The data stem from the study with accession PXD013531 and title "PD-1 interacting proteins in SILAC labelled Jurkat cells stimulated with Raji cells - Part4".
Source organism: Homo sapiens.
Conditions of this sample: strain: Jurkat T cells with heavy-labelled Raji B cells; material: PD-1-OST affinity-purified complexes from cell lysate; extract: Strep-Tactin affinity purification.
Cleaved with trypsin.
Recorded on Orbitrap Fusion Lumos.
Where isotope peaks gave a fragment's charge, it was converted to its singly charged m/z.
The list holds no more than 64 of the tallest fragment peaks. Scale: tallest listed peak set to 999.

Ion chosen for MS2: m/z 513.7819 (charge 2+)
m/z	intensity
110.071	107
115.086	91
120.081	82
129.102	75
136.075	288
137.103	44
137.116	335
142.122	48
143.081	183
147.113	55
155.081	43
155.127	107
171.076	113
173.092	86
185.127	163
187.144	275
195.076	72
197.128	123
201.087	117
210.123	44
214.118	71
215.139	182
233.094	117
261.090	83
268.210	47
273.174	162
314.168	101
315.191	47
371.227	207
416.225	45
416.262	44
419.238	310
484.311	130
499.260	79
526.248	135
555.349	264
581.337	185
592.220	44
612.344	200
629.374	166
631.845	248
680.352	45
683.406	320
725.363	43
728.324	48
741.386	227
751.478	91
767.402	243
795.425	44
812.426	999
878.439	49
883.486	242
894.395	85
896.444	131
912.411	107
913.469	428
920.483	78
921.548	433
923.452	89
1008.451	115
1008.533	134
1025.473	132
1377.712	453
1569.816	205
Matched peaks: y1 +K[Label:13C(6)15N(2)] at 155.127; y4 +QDT at 499.260; y5 +L at 612.344; y6 +E at 741.386; y7 +A at 812.426; y8 +T at 913.469; b2 +LT at 215.139; y1-18 at 137.116; y8-17 at 896.444; b2-18 at 197.128; a2 at 187.144
Peptide: LTAELQDTK[Label:13C(6)15N(2)]
Probability correct: 99%
Monoisotopic mass: 1025.5484 Da
Share of listed intensity explained: 31%
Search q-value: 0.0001
Source protein: Unconventional myosin-XVIIIa (MYO18A, Q92614)
Protein's organism: Homo sapiens
Measured neutral mass: 1025.549 Da
Residues whose order the peaks leave open: Q6-T8